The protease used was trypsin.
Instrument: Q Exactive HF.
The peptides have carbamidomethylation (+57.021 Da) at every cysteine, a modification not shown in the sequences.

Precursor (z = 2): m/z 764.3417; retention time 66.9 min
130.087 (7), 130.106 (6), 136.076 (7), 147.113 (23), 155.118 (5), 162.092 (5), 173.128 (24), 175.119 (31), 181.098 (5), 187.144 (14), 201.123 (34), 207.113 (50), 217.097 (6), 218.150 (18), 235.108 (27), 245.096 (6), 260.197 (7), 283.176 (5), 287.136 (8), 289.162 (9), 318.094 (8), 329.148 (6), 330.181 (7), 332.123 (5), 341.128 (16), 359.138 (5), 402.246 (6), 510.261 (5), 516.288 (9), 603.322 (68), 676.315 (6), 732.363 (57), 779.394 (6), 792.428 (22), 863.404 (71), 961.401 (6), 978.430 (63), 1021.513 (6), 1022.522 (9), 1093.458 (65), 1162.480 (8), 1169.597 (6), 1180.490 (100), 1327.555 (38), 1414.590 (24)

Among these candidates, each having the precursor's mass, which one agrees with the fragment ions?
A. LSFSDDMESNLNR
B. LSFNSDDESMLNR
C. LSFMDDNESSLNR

Choose A, LSFSDDMESNLNR. Matched fragment ions of the b and y series: 13 for A, 7 for B and 7 for C.

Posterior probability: 99%
Identified fragments:
175.119 y1
289.162 y2
402.246 y3
516.288 y4
603.322 y5
732.363 y6
863.404 y7
978.430 y8
1093.458 y9
1180.490 y10
1327.555 y11
1414.590 y12
201.123 b2
961.401 y8-NH3
1162.480 y10-H2O
330.181 b3-H2O
173.128 a2
207.113 int. SF-CO
217.097 int. SF-H2O
235.108 int. SF
318.094 int. SDD